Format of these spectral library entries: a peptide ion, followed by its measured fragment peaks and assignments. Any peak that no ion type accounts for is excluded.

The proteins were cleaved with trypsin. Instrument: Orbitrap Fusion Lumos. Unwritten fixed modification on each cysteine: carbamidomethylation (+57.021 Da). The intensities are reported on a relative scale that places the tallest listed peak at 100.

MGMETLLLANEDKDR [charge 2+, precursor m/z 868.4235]
104.053	14	imm(M)
161.074	7	a2
175.119	29	y1
189.069	19	b2
244.091	10	internal NE
261.090	7	internal ME
320.109	11	b3
418.241	27	y3
449.150	9	b4
532.189	6	b5-18
533.269	8	y4
645.284	10	b6-18
776.355	29	b7
830.368	7	y7-17
847.388	83	y7
943.453	8	y8-17
960.472	100	b9
1056.528	6	b10-18
1073.556	89	y9
1186.640	40	y10
1287.693	32	y11
1416.725	12	y12
Assignment confidence: 0.99

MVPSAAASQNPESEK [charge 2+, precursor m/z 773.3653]
101.070	2	imm(Q)
104.053	8	imm(M)
129.102	10	y1-18
130.086	4	y1-17
131.081	3	internal SA-28
143.081	3	internal AA
147.112	9	y1
157.097	28	internal PS-28
159.076	6	internal SA
167.081	22	internal PS-18
185.091	36	internal PS
203.121	72	a2
216.097	4	internal SQ
227.102	4	internal PE
230.112	8	internal SAA
231.115	16	b2
238.118	43	internal PSA-18
256.129	52	internal PSA
258.143	4	y2-18
276.154	5	y2
301.148	5	internal SAAA
327.165	40	internal PSAA
363.186	24	y3
398.202	18	internal PSAAA
443.178	8	internal PESE
485.231	5	internal PSAAAS
571.271	5	y5-18
589.282	100	y5
685.308	8	y6-18
686.293	5	y6-17
703.326	37	y6
814.361	13	y7-17
831.384	15	y7
918.413	84	y8
989.452	76	y9
1060.488	67	y10
1131.528	56	y11
1200.534	12	y12-18
1218.554	41	y12
1315.607	88	y13
Assignment confidence: 0.99

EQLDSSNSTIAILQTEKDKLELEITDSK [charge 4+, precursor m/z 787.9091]
102.055	6	a1
129.102	8	y1-18
147.076	7	internal SS-28
175.071	6	internal SS
185.128	4	internal IA
201.123	6	internal LD-28
202.081	6	internal SN
203.066	5	internal DS
215.138	4	internal TI
229.118	8	internal LD
230.114	4	a2
234.145	20	y2
240.097	42	b2-18
258.108	19	b2
349.172	5	y3
353.181	12	b3-18
450.220	14	y4
468.206	5	b4-18
563.306	11	y5
692.345	12	y6
805.430	12	y7
934.471	11	y8
1047.563	13	y9
1094.114	12	y19^2+
1188.165	8	y21^2+
1288.680	5	y23^2+
1290.672	4	y11
1648.872	15	y14
1758.902	15	y15-18
1890.006	49	y16
2003.085	31	y17
2056.115	15	y18-18
2074.122	100	y18
2288.257	22	y20
2375.273	18	y21
Assignment confidence: 0.99